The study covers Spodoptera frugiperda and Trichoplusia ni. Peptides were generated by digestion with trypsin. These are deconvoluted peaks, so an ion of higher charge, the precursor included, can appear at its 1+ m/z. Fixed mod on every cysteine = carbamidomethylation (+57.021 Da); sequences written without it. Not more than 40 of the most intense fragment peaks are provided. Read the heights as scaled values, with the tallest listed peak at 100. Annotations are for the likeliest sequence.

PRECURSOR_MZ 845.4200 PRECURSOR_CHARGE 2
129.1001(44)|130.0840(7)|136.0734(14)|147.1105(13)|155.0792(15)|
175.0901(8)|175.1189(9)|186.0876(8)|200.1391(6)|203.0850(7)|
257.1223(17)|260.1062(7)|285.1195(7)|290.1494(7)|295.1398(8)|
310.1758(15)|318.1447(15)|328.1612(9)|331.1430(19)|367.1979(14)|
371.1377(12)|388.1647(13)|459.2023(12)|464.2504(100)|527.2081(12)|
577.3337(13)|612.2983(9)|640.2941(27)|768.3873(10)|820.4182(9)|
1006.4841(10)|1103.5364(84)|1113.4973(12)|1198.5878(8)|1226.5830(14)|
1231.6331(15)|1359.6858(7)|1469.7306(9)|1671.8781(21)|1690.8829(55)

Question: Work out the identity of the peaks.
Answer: 147.1105: y1, 310.1758: y2, 367.1979: y3, 464.2504: y4, 577.3337: y5, 820.4182: y8, 1006.4841: y10, 1103.5364: y11, 1231.6331: y12, 1359.6858: y14, 203.0850: b2, 331.1430: b3, 388.1647: b4, 459.2023: b5, 1113.4973: b12, 1226.5830: b13, 130.0840: y1-NH3, 1469.7306: y15-H2O, 371.1377: b4-NH3, 175.0901: a2, 1198.5878: a13, 186.0876: int QG, 200.1391: int AK, 257.1223: int AQG, 318.1447: int PGY, 328.1612: int AQGA, 527.2081: int PGEGGE, 136.0734: Imm-Y

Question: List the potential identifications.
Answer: MAQGAKPGEGGELPGYK
ID confidence: 0.99
Not ruled out: none found

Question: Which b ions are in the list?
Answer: b2, b3, b4, b5, b12 and b13.